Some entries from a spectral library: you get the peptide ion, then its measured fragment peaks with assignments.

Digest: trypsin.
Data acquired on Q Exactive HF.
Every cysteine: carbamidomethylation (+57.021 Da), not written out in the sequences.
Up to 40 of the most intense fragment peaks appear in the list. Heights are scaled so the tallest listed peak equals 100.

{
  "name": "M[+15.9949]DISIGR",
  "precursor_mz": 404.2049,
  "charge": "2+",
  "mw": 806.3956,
  "Mz": [670.350, 660.373, 545.339, 432.257, 312.155, 284.161, 263.070, 232.141, 217.065, 187.107, 175.118, 159.112],
  "i": [15, 19, 19, 100, 10, 17, 11, 16, 14, 16, 17, 7],
  "label": ["", "y6", "y5", "y4", "b3-CH4SO", "", "b2", "y2", "", "", "y1", ""]
}
Assignment confidence: 99%

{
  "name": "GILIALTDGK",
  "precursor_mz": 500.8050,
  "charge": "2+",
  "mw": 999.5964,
  "Mz": [717.408, 604.326, 533.291, 518.308, 481.820, 476.608, 420.208, 333.176, 315.165, 284.195, 282.179, 227.175, 204.134, 199.179, 185.127, 171.112, 169.097, 157.133],
  "i": [53, 100, 21, 20, 19, 19, 71, 15, 15, 13, 13, 19, 49, 52, 18, 49, 10, 15],
  "label": ["y7", "y6", "y5", "", "", "", "y4", "", "", "b3", "", "int IL", "y2", "int IL-CO", "int IA", "b2", "", "int IA-CO"]
}
Assignment confidence: 99%

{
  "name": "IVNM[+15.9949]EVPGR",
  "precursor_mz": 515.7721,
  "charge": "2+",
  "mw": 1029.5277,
  "Mz": [818.384, 777.374, 758.364, 754.384, 719.330, 678.302, 557.303, 428.263, 405.685, 329.192, 283.145, 262.086, 213.160, 201.123, 185.165, 181.061, 175.119, 173.128, 171.148],
  "i": [41, 16, 15, 66, 14, 52, 54, 46, 12, 100, 24, 12, 11, 11, 55, 9, 40, 10, 11],
  "label": ["y7", "", "", "y7-CH4SO", "", "", "y5", "y4", "", "y3", "", "int NM[+15.9949]", "b2", "", "a2", "", "y1", "", ""]
}
Assignment confidence: 98%